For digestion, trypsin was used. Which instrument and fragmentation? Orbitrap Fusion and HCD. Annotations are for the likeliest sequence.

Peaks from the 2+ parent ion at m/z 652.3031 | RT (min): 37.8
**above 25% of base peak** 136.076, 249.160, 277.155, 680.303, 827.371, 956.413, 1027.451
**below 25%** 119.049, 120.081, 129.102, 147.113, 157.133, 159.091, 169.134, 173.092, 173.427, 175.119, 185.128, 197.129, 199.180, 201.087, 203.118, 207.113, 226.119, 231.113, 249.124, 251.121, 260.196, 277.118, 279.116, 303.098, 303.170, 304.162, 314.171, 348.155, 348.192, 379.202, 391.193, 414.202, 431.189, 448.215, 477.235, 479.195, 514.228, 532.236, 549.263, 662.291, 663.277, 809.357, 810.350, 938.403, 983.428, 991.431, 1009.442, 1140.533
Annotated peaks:
  175.119 y1 +R
  304.162 y2 +E
  391.193 y3 +S
  448.215 y4 +G
  549.263 y5 +T
  680.303 y6 +M
  827.371 y7 +F
  956.413 y8 +E
  1027.451 y9 +A
  514.228 y9^2
  1140.533 y10 +L
  277.155 b2 +YL
  348.192 b3 +A
  477.235 b4 +E
  431.189 y4-NH3
  532.236 y5-NH3
  662.291 y6-H2O
  663.277 y6-NH3
  809.357 y7-H2O
  810.350 y7-NH3
  938.403 y8-H2O
  1009.442 y9-H2O
  249.160 a2
  157.133 int(LA-CO)
  173.092 int(AE-CO)
  185.128 int(LA)
  201.087 int(AE)
  249.124 int(EF-CO)
  251.121 int(FM-CO)
  277.118 int(EF)
  279.116 int(FM)
  314.171 int(LAE)
  348.155 int(AEF)
  479.195 int(AEFM)
  120.081 imm F
  136.076 imm Y
Proposed peptides:
1. YLAEFMTGSER | confident
Mods: none; Monoisotopic mass: 1302.5914 Da; Precursor mass error: +0.2 ppm; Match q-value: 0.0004; Order taken from the database: none